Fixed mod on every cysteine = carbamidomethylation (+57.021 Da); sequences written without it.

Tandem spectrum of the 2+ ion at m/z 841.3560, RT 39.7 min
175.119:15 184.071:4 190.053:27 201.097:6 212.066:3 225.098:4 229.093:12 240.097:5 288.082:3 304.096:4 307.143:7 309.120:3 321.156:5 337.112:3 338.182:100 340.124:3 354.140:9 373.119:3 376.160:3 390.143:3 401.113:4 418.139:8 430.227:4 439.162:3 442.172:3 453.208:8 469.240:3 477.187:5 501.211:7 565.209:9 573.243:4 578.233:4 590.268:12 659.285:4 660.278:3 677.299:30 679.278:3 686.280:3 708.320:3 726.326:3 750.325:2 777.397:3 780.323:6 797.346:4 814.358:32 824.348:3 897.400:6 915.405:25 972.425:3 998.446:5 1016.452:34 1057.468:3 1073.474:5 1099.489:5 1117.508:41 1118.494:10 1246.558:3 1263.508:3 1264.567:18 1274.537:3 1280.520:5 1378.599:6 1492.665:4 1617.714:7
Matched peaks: 175.119: y1; 190.053: b1; 201.097: int(NN-CO); 225.098: int(HS); 229.093: int(NN); 240.097: b2-CH4SO; 304.096: b2; 321.156: y2-NH3; 338.182: y2; 340.124: int(SHD); 354.140: b3-CH4SO; 376.160: int(NNF); 390.143: a3; 401.113: b3-NH3; 418.139: b3; 453.208: y3; 477.187: int(HSHD); 501.211: b4-CH4SO; 565.209: b4; 573.243: y4-NH3; 590.268: y4; 659.285: y5-H2O; 660.278: y5-NH3; 677.299: y5; 814.358: y6; 897.400: y7-H2O; 915.405: y7; 998.446: y8-H2O; 1016.452: y8; 1099.489: y9-H2O; 1117.508: y9; 1246.558: y10-H2O; 1264.567: y10; 1280.520: b11-CH4SO; 1492.665: y12
What it could be: {"[Acetyl]-M[Oxidation]NNFTTTHSHDYR": "almost certain"}
Chemical formula: C70H100N22O25S
Precursor error: +1.4 ppm
Backbone bonds with an ion: 12 of 12
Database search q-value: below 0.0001
Protein: Uncharacterized protein (g.23122, A0A1B6FGV6)
Neutral mass: 1680.697 Da
Order not shown by the fragments: none

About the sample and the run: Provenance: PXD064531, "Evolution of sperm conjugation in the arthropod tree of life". Conditions of this sample: organism: Cuerna striata; material: spermatostyles (pooled from several males); extract: SDS-PAGE gel slice, in-gel tryptic digest; fraction: gel slice 3. Digestion of the proteins employed trypsin. Measured on Orbitrap Fusion Lumos.